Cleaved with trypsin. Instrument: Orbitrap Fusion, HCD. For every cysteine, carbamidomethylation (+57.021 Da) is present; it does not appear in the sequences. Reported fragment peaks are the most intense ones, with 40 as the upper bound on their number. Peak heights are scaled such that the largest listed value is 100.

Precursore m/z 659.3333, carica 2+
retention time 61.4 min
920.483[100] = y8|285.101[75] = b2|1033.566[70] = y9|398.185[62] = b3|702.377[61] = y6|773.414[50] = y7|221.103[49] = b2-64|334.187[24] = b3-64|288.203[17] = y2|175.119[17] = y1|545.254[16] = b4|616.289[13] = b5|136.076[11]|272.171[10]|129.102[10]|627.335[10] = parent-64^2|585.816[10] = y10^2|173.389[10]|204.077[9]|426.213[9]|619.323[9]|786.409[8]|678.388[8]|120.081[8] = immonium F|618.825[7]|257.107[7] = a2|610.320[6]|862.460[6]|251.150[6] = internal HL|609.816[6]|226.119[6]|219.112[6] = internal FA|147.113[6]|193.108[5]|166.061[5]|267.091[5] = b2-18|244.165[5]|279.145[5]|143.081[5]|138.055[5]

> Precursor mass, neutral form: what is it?
First m/z − 1.00728, then × 2: 1316.652 Da.

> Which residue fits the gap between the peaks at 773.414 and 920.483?
With a residue mass of 147.068, phenylalanine (F) matches the gap of 147.069.

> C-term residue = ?
Arginine (R)

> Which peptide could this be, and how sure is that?
M[Oxidation]HLFAPSTELR (very strong)

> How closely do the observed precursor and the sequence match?
With a calculated m/z of 659.3346, the error comes to -2.0 ppm.

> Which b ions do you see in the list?
b2, b3, b4 and b5.